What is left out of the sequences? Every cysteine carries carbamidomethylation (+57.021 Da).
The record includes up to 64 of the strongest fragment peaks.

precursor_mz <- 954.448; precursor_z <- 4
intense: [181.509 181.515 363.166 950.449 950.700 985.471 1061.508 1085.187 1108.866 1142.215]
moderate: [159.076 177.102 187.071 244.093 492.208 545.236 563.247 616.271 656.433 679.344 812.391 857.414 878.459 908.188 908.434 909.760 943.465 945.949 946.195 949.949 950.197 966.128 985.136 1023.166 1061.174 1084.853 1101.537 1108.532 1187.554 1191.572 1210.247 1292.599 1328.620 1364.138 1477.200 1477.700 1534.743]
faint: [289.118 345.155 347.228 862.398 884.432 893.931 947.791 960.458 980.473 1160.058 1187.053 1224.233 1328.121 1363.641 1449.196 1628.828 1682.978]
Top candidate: GEGFTAADIGGLAAHMDTETDRLEYLHQGMYLGFK
Estimated confidence: 90%
Modified residues: none | Monoisotopic mass: 3813.7767 Da | Share of listed intensity explained: 63% | Bonds covered: 12 of 34 | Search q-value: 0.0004 | Protein: PAS domain-containing protein (CHLRE_02g142166v5, A0A2K3E4J2) | Residues: 1897-1931 | Species: Chlamydomonas reinhardtii | Observed mass: 3813.763 Da | Residues the ladder does not order: G1-E2, D8-I9, G11-L12, H15-H27, Q28-K35
Fragment ions: 943.465 y8, 1292.599 y21 2+, 1328.121 y22 2+, 1363.641 y23 2+, 966.128 y25 3+, 1477.200 y26 2+, 985.136 y26 3+, 1061.174 y28 3+, 1084.853 y29 3+, 1108.532 y30 3+, 1142.215 y31 3+, 1210.247 y33 3+, 187.071 b2, 244.093 b3, 492.208 b5, 563.247 b6, 862.398 b9, 545.236 b6-H2O, 616.271 b7-H2O, 159.076 a2, 949.949 prec-H2O 4+, 950.197 prec-NH3 4+, 950.449 prec-NH3 4+ iso1, 950.700 prec-NH3 4+ iso2, 985.471 y26 3+ iso1, 1061.508 y28 3+ iso1, 1085.187 y29 3+ iso1, 1108.866 y30 3+ iso1, 1328.620 y22 2+ iso1, 1364.138 y23 2+ iso1, 1477.700 y26 2+ iso1

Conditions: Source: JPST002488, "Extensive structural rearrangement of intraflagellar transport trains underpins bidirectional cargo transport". Sample organism: Chlamydomonas reinhardtii. Proteins were proteolysed with trypsin. Tandem mass spectra were obtained on Orbitrap Eclipse.